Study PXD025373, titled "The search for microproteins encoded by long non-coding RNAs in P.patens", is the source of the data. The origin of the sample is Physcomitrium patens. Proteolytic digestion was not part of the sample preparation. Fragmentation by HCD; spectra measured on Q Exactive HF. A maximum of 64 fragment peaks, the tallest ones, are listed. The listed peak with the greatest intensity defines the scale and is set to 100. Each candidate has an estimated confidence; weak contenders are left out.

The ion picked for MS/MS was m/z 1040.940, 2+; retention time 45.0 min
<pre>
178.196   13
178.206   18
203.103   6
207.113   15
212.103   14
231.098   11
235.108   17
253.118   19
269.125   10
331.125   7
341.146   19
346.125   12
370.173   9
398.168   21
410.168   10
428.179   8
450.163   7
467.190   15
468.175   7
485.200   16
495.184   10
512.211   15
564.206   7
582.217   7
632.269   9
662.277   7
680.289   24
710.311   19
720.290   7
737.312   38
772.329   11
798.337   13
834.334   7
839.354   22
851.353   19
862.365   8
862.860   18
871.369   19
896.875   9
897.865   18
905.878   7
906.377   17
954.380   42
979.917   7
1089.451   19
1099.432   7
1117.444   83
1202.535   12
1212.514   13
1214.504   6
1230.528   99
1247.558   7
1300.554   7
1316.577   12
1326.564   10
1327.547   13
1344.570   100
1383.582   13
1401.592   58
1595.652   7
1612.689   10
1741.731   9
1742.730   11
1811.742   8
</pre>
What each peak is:
253.12  y2 +FS
680.29  y6
737.31  y7 +G
851.35  y8 +N
231.10  b2 +TE
346.13  b3 +D
710.31  b6 +INH
839.35  b7 +E
954.38  b8 +D
1117.44  b9 +Y
1230.53  b10 +L
1344.57  b11 +N
1401.59  b12 +G
1612.69  b14 +PN
1741.73  b15 +E
871.37  b15++
235.11  y2-H2O
662.28  y6-H2O
720.29  y7-NH3
834.33  y8-NH3
1099.43  b9-H2O
1212.51  b10-H2O
1326.56  b11-H2O
1327.55  b11-NH3
1383.58  b12-H2O
1595.65  b14-NH3
798.34  b14-NH3++
862.37  b15-H2O++
862.86  b15-NH3++
1811.74  b16-NH3
905.88  b16-H2O++
906.38  b16-NH3++
203.10  a2
1089.45  a9
1202.54  a10
1316.58  a11
212.10  internal PN
269.13  internal NGP
331.13  internal NES
341.15  internal PNE
398.17  internal GPNE
428.18  internal PNES
1742.73  b15 13C
Suggested sequence: TEDINHEDYLNGPNESFS
How sure: confident, 99%
Competing matches: none
Modified residues: none; Share of listed intensity explained: 80%; Source protein: Plastocyanin, chloroplastic (PETE, Q9SXW9); Order taken from the database: T1-E2, I4-H6, P13-N14, F17-S18